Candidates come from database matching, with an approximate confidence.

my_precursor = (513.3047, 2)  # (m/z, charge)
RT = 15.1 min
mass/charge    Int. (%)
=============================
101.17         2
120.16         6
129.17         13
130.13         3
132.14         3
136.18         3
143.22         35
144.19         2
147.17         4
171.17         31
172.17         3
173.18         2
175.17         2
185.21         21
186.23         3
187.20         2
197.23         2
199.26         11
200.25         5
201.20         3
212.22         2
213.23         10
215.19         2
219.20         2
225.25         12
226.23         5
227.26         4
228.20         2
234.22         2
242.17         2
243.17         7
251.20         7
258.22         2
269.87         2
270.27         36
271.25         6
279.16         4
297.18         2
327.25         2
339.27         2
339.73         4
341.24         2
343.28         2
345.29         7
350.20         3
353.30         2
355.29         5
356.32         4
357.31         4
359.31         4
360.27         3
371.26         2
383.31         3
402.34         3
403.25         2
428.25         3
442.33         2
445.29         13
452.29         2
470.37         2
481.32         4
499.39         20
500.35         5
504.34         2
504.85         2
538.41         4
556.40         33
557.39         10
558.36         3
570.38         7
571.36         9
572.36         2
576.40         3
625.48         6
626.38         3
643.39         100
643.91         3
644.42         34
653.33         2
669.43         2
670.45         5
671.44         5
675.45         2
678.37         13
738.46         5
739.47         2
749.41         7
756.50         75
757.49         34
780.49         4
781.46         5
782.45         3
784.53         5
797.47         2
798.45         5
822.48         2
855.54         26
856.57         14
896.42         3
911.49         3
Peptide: GLVISGPGPTK
Certainty: almost certain, 99%
Competing matches: nothing close
Calculated monoisotopic mass: 1024.5917 Da; Matched intensity: 58%; Bonds covered: 8 of 10; Neutral mass: 1024.595 Da; Stretches of unproven order: G1-L2, P9-T10
What each peak is: 147.17 y1 | 345.29 y3 | 402.34 y4 | 499.39 y5 | 556.40 y6 | 643.39 y7 | 756.50 y8 | 855.54 y9 | 171.17 b2 | 270.27 b3 | 383.31 b4 | 470.37 b5 | 129.17 y1-H2O | 481.32 y5-H2O | 538.41 y6-H2O | 625.48 y7-H2O | 738.46 y8-H2O | 143.22 a2 | 355.29 a4 | 500.35 y5 13C | 557.39 y6 13C | 757.49 y8 13C | 856.57 y9 13C

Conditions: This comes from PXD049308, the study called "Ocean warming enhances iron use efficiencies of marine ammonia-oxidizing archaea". The sample material stems from Nitrosopumilus maritimus SCM1. Sample details: strain: SCM1; material: whole cells; medium: trace metal clean medium with 1 mM ammonia. Proteins were digested with trypsin. The peptides were measured on Orbitrap Fusion. Fragments were measured at unit resolution, so match them within 0.5 m/z.